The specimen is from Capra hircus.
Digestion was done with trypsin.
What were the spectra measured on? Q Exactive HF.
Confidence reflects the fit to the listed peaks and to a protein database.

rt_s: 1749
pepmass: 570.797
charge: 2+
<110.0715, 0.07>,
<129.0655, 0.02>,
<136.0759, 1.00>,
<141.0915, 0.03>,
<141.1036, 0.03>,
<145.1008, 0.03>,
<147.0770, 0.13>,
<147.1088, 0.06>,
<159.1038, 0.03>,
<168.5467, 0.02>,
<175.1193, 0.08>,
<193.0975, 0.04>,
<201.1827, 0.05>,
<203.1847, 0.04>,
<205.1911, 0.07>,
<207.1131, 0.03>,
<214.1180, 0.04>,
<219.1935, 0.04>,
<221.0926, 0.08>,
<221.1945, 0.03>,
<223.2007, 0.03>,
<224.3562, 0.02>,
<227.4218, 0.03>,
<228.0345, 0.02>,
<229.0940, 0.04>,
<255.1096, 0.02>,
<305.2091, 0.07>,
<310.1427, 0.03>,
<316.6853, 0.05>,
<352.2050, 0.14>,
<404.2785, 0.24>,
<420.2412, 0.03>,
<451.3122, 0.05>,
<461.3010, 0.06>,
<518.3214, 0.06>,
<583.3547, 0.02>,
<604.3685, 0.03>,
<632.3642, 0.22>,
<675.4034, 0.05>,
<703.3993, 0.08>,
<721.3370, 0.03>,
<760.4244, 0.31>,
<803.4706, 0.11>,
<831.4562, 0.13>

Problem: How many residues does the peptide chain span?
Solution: 10 residues long.

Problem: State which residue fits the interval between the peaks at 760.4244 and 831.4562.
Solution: The two peaks differ by 71.0318; this matches alanine (A), residue mass 71.0371.

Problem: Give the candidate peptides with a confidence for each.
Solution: [iTRAQ8plex]-VGGNAGAYGA, confident

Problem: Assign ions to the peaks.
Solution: 147.0770 y2+, 310.1427 y3+, 404.2785 b1+, 461.3010 b2+, 518.3214 b3+, 632.3642 b4+, 703.3993 b5+, 760.4244 b6+, 831.4562 b7+, 129.0655 y2-H2O+, 604.3685 a4+, 675.4034 a5+, 193.0975 int(YG-CO), 221.0926 int(YG), 229.0940 int(GGN), 136.0759 Y immonium, 305.2091 whole tag

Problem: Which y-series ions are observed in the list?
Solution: y2 and y3.